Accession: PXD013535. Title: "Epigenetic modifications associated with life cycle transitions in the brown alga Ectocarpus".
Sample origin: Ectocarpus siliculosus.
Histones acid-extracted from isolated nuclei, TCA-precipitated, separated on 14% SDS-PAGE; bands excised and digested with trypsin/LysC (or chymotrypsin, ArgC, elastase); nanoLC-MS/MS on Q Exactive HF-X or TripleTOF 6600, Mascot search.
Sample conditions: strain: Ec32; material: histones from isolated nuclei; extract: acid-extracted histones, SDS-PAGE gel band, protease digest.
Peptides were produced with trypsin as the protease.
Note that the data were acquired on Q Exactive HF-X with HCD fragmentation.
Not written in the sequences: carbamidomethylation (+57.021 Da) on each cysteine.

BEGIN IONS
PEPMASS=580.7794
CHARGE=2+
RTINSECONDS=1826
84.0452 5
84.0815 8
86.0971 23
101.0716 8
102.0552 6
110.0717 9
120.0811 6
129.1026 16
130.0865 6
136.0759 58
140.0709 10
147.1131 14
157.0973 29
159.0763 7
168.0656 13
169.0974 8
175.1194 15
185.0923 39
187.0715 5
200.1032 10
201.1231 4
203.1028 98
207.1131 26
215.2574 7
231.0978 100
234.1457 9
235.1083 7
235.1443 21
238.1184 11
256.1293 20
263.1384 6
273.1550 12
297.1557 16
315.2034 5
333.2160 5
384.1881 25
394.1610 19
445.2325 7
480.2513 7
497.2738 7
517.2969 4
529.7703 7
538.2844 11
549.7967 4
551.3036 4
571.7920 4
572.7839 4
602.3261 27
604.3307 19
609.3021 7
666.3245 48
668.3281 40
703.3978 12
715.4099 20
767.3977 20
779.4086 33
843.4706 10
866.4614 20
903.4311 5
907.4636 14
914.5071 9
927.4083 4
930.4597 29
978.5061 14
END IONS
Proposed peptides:
1. TEYVSTM[Oxidation]VSK	very strong
Mods: oxidation on M7
Molecular formula: C49H81N11O19S
Monoisotopic mass: 1159.5431 Da
Error: +1.0 ppm
Share of listed intensity explained: 47%
Bonds covered: 7 of 9
Protein match: Uncharacterized protein (Esi_0289_0008, D7FV53)
Location: 116-125
Organism: Ectocarpus siliculosus
Measured neutral mass: 1159.544 Da
Residues the ladder does not order: T1-E2, S5-T6
Explained peaks: 84.05 [Imm-E-H2O], 84.08 [Imm-K-NH3], 102.06 [Imm-E], 129.10 [y1-H2O], 130.09 [y1-NH3], 136.08 [Imm-Y], 147.11 [y1], 203.10 [a2], 231.10 [b2], 234.15 [y2], 315.20 [y3-H2O], 333.22 [y3], 394.16 [b3], 480.25 [y4], 517.30 [y5-CH4SO], 604.33 [y6-CH4SO], 668.33 [y6], 703.40 [y7-CH4SO], 767.40 [y7], 866.46 [y8-CH4SO], 927.41 [b8], 930.46 [y8]